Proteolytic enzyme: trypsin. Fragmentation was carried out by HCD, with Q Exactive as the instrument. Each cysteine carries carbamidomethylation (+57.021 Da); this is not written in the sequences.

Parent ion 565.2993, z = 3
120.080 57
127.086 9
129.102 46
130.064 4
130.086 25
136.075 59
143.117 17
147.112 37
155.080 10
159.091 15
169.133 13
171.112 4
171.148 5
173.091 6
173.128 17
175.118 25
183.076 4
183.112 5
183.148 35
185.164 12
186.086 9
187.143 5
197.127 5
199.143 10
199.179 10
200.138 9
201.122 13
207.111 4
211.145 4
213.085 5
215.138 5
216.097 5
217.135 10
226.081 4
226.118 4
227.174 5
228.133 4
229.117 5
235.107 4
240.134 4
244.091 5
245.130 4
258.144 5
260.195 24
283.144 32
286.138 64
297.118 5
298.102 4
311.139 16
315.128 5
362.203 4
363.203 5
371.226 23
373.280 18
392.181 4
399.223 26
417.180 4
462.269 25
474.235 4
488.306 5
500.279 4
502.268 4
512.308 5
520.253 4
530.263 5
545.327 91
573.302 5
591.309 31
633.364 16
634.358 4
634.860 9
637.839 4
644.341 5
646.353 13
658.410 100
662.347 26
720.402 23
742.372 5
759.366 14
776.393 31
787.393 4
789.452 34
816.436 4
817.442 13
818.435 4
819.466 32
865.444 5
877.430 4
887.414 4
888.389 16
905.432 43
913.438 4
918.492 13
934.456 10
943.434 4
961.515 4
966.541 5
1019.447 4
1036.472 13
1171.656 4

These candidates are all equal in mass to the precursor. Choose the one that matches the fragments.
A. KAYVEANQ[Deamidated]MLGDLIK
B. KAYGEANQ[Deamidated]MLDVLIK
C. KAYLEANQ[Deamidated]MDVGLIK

Best fit: A
b and y ion matches: 17 for A, 7 for B and 6 for C.

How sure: secure, 99%
Ions assigned: 147.112 y1, 260.195 y2, 373.280 y3, 187.143 y3(2+), 488.306 y4, 545.327 y5, 658.410 y6, 789.452 y7, 918.492 y8, 200.138 b2, 363.203 b3, 462.269 b4, 591.309 b5, 662.347 b6, 776.393 b7, 905.432 b8, 1036.472 b9, 129.102 y1-H2O, 130.086 y1-NH3, 183.112 b2-NH3, 573.302 b5-H2O, 644.341 b6-H2O, 759.366 b7-NH3, 887.414 b8-H2O, 1019.447 b9-NH3, 143.117 int LG-CO, 171.112 int LG, 186.086 int AN, 199.179 int LI-CO, 201.122 int VE-CO, 207.111 int AY-CO, 216.097 int NQ[Deamidated]-CO, 217.135 int ML-CO, 227.174 int LI, 229.117 int VE, 235.107 int AY, 244.091 int NQ[Deamidated], 245.130 int ML, 286.138 int LGD, 297.118 int EAN-H2O, 315.128 int EAN, 392.181 int YVE, 399.223 int LGDL, 417.180 int MLGD, 136.075 imm. Y